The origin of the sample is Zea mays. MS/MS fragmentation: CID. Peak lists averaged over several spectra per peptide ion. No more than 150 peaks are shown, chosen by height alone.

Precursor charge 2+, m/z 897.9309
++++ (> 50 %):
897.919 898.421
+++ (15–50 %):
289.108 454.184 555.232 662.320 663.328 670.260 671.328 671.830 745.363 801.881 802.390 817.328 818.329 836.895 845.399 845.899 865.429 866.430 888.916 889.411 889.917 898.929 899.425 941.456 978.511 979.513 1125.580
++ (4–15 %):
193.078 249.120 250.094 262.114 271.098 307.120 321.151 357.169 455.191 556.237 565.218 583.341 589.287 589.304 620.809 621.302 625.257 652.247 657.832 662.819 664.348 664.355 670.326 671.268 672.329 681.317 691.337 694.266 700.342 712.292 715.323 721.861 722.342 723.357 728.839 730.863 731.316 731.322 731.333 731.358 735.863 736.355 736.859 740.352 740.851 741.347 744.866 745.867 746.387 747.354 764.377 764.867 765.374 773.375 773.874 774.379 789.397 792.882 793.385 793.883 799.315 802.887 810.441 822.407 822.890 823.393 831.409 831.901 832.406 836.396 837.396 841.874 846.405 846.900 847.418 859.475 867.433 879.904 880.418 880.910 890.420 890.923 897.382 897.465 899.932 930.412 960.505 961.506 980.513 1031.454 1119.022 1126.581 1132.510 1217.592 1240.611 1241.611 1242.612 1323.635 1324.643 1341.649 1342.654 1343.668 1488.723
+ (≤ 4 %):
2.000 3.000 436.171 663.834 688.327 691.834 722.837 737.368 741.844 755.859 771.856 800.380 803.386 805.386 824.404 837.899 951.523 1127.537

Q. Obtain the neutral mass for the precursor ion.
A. 1793.847 Da = 2 × (m/z − 1.00728).

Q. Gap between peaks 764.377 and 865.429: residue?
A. gap=101.052; residue=threonine (T); residue mass=101.048

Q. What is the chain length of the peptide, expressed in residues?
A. The peptide is 17 residues long.

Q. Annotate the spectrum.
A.
193.078  y2 +SS
307.120  y4 +GG
454.184  y5 +F
555.232  y6 +T
670.260  y7 +D
817.328  y8 +F
930.412  y9 +I
1031.454  y10 +T
1132.510  y11 +T
740.352  y14 2+ +PLH
764.377  b7
865.429  b8 +T
978.511  b9 +I
1125.580  b10 +F
1240.611  b11 +D
620.809  b11 2+
1341.649  b12 +T
671.328  b12 2+
1488.723  b13 +F
744.866  b13 2+
773.375  b14 2+ +G
801.881  b15 2+ +G
845.399  b16 2+ +S
289.108  y4-H2O
436.171  y5-H2O
652.247  y7-H2O
799.315  y8-H2O
731.358  y14-H2O 2+
746.387  b7-H2O
847.418  b8-H2O
960.505  b9-H2O
1323.635  b12-H2O
662.320  b12-H2O 2+
735.863  b13-H2O 2+
792.882  b15-H2O 2+
836.396  b16-H2O 2+
888.916  parent-H2O 2+
897.919  parent 2+
249.120  internal TF
262.114  internal FGG
455.191  y5 isotope
556.237  y6 isotope
621.302  b11 2+ isotope
662.819  b12-H2O 2+ isotope
671.268  y7 isotope
671.830  b12 2+ isotope
672.329  b12 2+ 2nd isotope
736.355  b13-H2O 2+ isotope
736.859  b13-H2O 2+ 2nd isotope
737.368  b13-H2O 2+ 3rd isotope
740.851  y14 2+ isotope
741.347  y14 2+ 2nd isotope
741.844  y14 2+ 3rd isotope
765.374  b7 isotope
773.874  b14 2+ isotope
774.379  b14 2+ 2nd isotope
793.385  b15-H2O 2+ isotope
793.883  b15-H2O 2+ 2nd isotope
802.390  b15 2+ isotope
802.887  b15 2+ 2nd isotope
803.386  b15 2+ 3rd isotope
818.329  y8 isotope
836.895  b16-H2O 2+ isotope
837.396  b16-H2O 2+ 2nd isotope
837.899  b16-H2O 2+ 3rd isotope
845.899  b16 2+ isotope
846.405  b16 2+ 2nd isotope
846.900  b16 2+ 3rd isotope
866.430  b8 isotope
867.433  b8 2nd isotope
889.411  parent-H2O 2+ isotope
889.917  parent-H2O 2+ 2nd isotope
890.420  parent-H2O 2+ 3rd isotope
898.421  parent 2+ isotope
898.929  parent 2+ 2nd isotope
899.425  parent 2+ 3rd isotope
961.506  b9-H2O isotope
979.513  b9 isotope
980.513  b9 2nd isotope
1126.581  b10 isotope
1241.611  b11 isotope
1242.612  b11 2nd isotope
1324.643  b12-H2O isotope
1342.654  b12 isotope
1343.668  b12 2nd isotope

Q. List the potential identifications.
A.
#1 LSDPLHTTIFDTFGGSS | secure

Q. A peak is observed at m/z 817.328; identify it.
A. m/z 817.328 is labelled y8, which refers to the last 8 residues (FDTFGGSS), charge 1+.

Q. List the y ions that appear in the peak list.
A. y2, y4, y5, y6, y7, y8, y9, y10, y11 and y14.

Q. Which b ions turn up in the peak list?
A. b7, b8, b9, b10, b11, b12, b13, b14, b15 and b16.